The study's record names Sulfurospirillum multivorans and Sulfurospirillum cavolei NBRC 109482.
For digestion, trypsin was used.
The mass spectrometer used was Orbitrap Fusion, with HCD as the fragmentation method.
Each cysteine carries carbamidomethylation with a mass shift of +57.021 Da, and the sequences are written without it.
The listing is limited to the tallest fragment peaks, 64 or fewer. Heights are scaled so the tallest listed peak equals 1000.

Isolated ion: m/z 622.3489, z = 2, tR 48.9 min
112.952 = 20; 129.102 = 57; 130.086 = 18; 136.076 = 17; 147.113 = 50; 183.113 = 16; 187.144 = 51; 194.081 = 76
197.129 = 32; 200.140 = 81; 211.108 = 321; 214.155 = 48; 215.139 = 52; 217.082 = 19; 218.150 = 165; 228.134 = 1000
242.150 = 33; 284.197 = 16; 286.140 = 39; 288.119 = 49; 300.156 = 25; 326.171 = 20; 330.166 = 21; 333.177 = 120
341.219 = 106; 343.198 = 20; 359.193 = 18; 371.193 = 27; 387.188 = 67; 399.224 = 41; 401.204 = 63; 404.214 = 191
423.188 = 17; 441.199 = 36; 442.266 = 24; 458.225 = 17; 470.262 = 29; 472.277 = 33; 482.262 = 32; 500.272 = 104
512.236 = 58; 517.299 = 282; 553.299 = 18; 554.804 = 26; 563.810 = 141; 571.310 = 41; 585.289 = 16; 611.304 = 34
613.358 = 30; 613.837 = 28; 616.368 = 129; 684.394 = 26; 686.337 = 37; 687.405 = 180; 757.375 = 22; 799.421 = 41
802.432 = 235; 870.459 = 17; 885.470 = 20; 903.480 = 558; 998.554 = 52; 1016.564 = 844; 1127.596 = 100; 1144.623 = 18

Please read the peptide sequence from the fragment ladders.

Neutral precursor mass: 1242.683 Da, from m/z 622.3489 at charge 2+.

y ladder, starting at 19.018 for water plus a proton, read from the C-terminus:
y1 147.113: +128.095 = K
y2 218.150: +71.037 = A
y3 333.177: +115.027 = D
y4 404.214: +71.037 = A
y5 517.299: +113.085 = L/I
y6 616.368: +99.069 = V
y7 687.405: +71.037 = A
y8 802.432: +115.027 = D
y9 903.480: +101.048 = T
y10 1016.564: +113.084 = L/I
y11 1144.623: +128.059 = Q
From: last y ion; to: whole peptide (MH+); difference: 99.07 = V

Stepping through the b ions from the N-terminus, beginning from a proton (1.007):
b2 228.134: +227.127 = perhaps A + R, or L/I + N, or Q + V (order unknown)
b3 341.219: +113.085 = L/I
b4 442.266: +101.047 = T

This spectrum was matched to VQLTDAVLADAK, which has a computed mass of 1242.682 Da. The ladders do not distinguish L from I.

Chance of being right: 0.99
Peak assignments:
129.102: y1-18
130.086: y1-17
147.113: y1
187.144: int LT-28
197.129: int LT-18
200.140: a2
211.108: b2-17
215.139: int LT
217.082: int TD
218.150: y2
228.134: b2
284.197: int AVL
286.140: int DAV
288.119: int TDA
300.156: int LAD
330.166: int LTD
333.177: y3
341.219: b3
343.198: int QLT
387.188: y4-17
399.224: int DAVL
401.204: int LTDA
404.214: y4
442.266: b4
458.225: int QLTD
500.272: y5-17
517.299: y5
563.810: y11-18(2+)
611.304: b6-17
613.837: p-17(2+)
616.368: y6
687.405: y7
802.432: y8
885.470: y9-18
903.480: y9
998.554: y10-18
1016.564: y10
1127.596: y11-17
1144.623: y11
Looks chimeric with: IGAEDVTVALEK (2+), giving b3 242.150, b4 371.193, b6 585.289, b7 686.337